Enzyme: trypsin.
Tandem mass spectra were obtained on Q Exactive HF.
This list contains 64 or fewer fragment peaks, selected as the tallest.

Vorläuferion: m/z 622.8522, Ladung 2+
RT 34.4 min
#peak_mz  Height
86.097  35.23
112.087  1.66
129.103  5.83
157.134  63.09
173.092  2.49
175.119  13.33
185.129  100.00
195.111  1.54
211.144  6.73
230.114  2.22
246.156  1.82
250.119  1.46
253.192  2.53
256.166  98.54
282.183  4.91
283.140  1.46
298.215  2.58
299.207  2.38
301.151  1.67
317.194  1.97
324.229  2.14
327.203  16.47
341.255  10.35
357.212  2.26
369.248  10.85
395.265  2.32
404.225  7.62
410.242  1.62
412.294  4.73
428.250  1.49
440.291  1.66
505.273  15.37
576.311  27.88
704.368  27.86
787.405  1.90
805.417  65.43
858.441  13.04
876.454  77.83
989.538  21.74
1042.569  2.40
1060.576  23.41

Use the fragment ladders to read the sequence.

For the precursor at m/z 622.8522 in charge state 2+, the neutral mass is 1243.690 Da.

From a start of water plus a proton (19.018), the y ions read from the C-terminal end:
y1 175.119: +156.101 = R
y2 246.156: +71.037 = A
y3 317.194: +71.038 = A
y4 404.225: +87.031 = S
y5 505.273: +101.048 = T
y6 576.311: +71.038 = A
y7 704.368: +128.057 = Q
y8 805.417: +101.049 = T
y9 876.454: +71.037 = A
y10 989.538: +113.084 = L/I
y11 1060.576: +71.038 = A
Final y -> MH+: 184.12 = a mass that would fit A + L/I

b ladder from the N-terminus, baseline proton = 1.007:
b2 185.129: +184.122 = a mass that would fit A + L/I
b3 256.166: +71.037 = A
b4 369.248: +113.082 = L/I
b5 440.291: +71.043 = A

Partial sequence: [184.122]ALATQATSAAR. Leu and Ile weigh the same, so both are written L.

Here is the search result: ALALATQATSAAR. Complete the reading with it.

184.122 = AL (calculated 184.121)
Total: 1243.688 Da calculated, 1243.690 Da from the precursor.

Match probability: 99%
Interpreted peaks: 86.097 is imm L/I, 112.087 is imm R-NH3, 157.134 is a2, 173.092 is int AT, 175.119 is y1, 185.129 is b2, 230.114 is int TQ, 246.156 is y2, 256.166 is b3, 283.140 is int ATQ-H2O, 298.215 is int LAL, 301.151 is int ATQ, 317.194 is y3, 341.255 is a4, 357.212 is int ALAT, 369.248 is b4, 404.225 is y4, 412.294 is a5, 440.291 is b5, 505.273 is y5, 576.311 is y6, 704.368 is y7, 787.405 is y8-H2O, 805.417 is y8, 858.441 is y9-H2O, 876.454 is y9, 989.538 is y10, 1042.569 is y11-H2O, 1060.576 is y11